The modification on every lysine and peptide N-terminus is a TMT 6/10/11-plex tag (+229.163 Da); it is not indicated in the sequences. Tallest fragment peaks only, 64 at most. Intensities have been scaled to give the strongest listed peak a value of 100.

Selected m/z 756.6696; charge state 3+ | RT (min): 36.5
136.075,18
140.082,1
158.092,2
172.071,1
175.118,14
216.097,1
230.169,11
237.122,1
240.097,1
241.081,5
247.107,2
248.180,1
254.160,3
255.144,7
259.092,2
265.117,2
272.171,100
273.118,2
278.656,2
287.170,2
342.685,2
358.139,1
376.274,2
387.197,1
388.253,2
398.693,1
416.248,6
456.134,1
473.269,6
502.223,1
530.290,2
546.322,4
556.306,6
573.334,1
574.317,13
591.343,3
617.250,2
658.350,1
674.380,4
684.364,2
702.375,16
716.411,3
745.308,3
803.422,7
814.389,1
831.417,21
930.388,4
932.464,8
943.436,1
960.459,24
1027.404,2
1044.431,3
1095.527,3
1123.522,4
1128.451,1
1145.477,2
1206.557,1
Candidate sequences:
  WGTQEEYTNGQQDDDPR, almost certain
PTMs: only the fixed ones
Molecular formula: C92[13C]4H139N26[15N]O37
Monoisotopic mass: 2266.9930 Da
Mass error: -2.6 ppm
Intensity explained: 93%
Cleavages seen: 15 of 16
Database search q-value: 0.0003
Peak assignments:
136.075 → Y immonium
158.092 → y1-NH3
172.071 → internal-NG
175.118 → y1
216.097 → internal-TN
230.169 → intact tag
237.122 → internal-YT-CO
241.081 → internal-EE-H2O
247.107 → internal-YT-H2O
254.160 → y2-H2O
255.144 → y2-NH3
259.092 → internal-EE
265.117 → internal-YT
272.171 → y2
273.118 → internal-TNG
387.197 → y3
388.253 → a1
416.248 → b1
473.269 → b2
502.223 → y4
546.322 → a3
556.306 → b3-H2O
574.317 → b3
617.250 → y5
674.380 → a4
684.364 → b4-H2O
702.375 → b4
745.308 → y6
803.422 → a5
814.389 → b5-NH3
831.417 → b5
930.388 → y8
932.464 → a6
943.436 → b6-NH3
960.459 → b6
1027.404 → y9-NH3
1044.431 → y9
1095.527 → a7
1123.522 → b7
1128.451 → y10-NH3
1145.477 → y10
1206.557 → b8-H2O

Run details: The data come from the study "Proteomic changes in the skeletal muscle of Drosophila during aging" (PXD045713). Sample organism: Drosophila melanogaster. Sample details: run type: fraction series; strain: w1118; material: thorax (skeletal muscle), male; mixed conditions: age 1 week and 8 weeks; fraction: 4. Digestion was done with trypsin. Run on Orbitrap Fusion, fragmented with HCD.